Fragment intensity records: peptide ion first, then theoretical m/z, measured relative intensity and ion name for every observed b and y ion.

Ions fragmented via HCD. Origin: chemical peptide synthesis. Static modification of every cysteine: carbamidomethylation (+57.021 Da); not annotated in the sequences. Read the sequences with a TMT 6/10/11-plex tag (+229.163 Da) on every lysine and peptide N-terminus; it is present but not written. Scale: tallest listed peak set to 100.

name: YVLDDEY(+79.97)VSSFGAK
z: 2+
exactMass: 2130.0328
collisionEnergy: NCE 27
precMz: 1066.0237
peakList:
  376.2757: 60  # y1
  393.2336: 39  # b1
  447.3128: 16  # y2
  492.3019: 58  # b2
  504.3343: 38  # y3
  605.3860: 41  # b3
  651.4027: 19  # y4
  720.4130: 100  # b4
  738.4348: 14  # y5
  825.4668: 31  # y6
  835.4399: 64  # b5
  924.5352: 11  # y7
  964.4825: 16  # b6
  1167.5648: 16  # y8
  1207.5122: 16  # b7
  1296.6074: 26  # y9
  1306.5806: 17  # b8
  1393.6125: 9  # b9
  1411.6344: 53  # y10
  1526.6614: 20  # y11
  1639.7454: 24  # y12
  1738.8138: 10  # y13
  1755.7716: 8  # b13

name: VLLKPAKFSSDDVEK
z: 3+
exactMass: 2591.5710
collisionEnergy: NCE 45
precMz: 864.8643
peakList:
  329.2386: 100  # b1
  376.2757: 44  # y1
  442.3227: 94  # b2
  456.8360: 6  # b4²⁺
  505.3183: 21  # y2
  540.8809: 1  # b6²⁺
  555.4067: 45  # b3
  604.3867: 33  # y3
  719.4137: 20  # y4
  756.9191: 1  # y9²⁺
  834.4406: 5  # y5
  840.9641: 6  # y11²⁺
  912.6647: 26  # b4
  921.4727: 7  # y6
  937.5895: 3  # b11²⁺
  995.1030: 5  # b12²⁺
  1008.5047: 9  # y7
  1044.6372: 1  # b13²⁺
  1155.5731: 9  # y8
  1680.9209: 5  # y11

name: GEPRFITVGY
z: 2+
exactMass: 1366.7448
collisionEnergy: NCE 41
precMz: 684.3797
peakList:
  182.0812: 20  # y1
  239.1026: 18  # y2
  287.1917: 15  # b1
  338.1711: 2  # y3
  408.7319: 7  # b5²⁺
  416.2343: 88  # b2
  465.2740: 6  # b6²⁺
  515.7978: 12  # b7²⁺
  565.3320: 5  # b8²⁺
  593.8427: 7  # b9²⁺
  669.3881: 4  # b4
  816.4565: 3  # b5
  855.4723: 3  # y7
  929.5406: 3  # b6
  952.5251: 100  # y8
  1030.5883: 9  # b7
  1081.5676: 2  # y9
  1186.6782: 2  # b9

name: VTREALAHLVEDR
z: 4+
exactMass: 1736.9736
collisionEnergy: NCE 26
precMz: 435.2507
peakList:
  175.1190: 11  # y1
  259.6321: 1  # y4²⁺
  290.1459: 9  # y2
  293.6974: 3  # b3²⁺
  316.1741: 7  # y5²⁺
  369.8873: 36  # b8³⁺
  384.7036: 4  # y6²⁺
  407.5819: 12  # b9³⁺
  419.1885: 32  # y3
  440.6047: 4  # b10³⁺
  450.2792: 7  # b6²⁺
  483.6190: 4  # b11³⁺
  485.7978: 69  # b7²⁺
  512.2827: 1  # y9²⁺
  518.2569: 59  # y4
  521.9612: 8  # b12³⁺
  554.3273: 100  # b8²⁺
  610.8693: 8  # b9²⁺
  631.3409: 25  # y5
  970.5883: 5  # b7

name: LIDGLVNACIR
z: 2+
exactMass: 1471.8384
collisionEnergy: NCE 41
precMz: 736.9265
peakList:
  175.1190: 57  # y1
  288.2030: 10  # y2
  343.2543: 60  # b1
  448.2337: 6  # y3
  456.3383: 17  # b2
  519.2708: 10  # y4
  571.3653: 43  # b3
  628.3867: 38  # b4
  633.3137: 8  # y5
  732.3821: 7  # y6
  741.4708: 55  # b5
  840.5392: 21  # b6
  845.4662: 4  # y7
  902.4877: 100  # y8
  954.5822: 13  # b7
  1017.5146: 20  # y9
  1025.6193: 6  # b8
  1130.5986: 20  # y10
  1185.6499: 2  # b9

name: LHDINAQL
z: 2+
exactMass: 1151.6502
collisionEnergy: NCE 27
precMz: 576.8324
peakList:
  260.1605: 17  # y2
  331.1976: 5  # y3
  354.7157: 10  # b4²⁺
  411.7372: 61  # b5²⁺
  445.2405: 2  # y4
  447.2558: 78  # b6²⁺
  480.3132: 5  # b2
  511.2850: 100  # b7²⁺
  595.3401: 17  # b3
  708.4242: 22  # b4
  822.4671: 20  # b5
  893.5042: 37  # b6